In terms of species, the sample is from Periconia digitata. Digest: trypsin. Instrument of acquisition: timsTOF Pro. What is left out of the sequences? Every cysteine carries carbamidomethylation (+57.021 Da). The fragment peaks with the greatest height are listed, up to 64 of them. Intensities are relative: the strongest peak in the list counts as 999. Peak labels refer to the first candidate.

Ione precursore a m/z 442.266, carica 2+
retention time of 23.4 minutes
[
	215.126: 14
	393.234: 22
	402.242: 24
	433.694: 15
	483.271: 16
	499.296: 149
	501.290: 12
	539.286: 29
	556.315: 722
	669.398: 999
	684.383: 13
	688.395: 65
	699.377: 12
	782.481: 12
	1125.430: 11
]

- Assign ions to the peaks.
  y3 = 402.242, y4 = 499.296, y5 = 556.315, y6 = 669.398, y7 = 782.481, y5-NH3 = 539.286

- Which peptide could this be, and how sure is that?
  TLLGPLNR (prob. 99%)

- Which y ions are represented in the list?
  y3, y4, y5, y6 and y7.

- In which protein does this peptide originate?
  Glycogen [starch] synthase (PDIGIT_LOCUS2589, A0A9W4U5D1), residues 47 to 54.

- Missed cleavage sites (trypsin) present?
  None.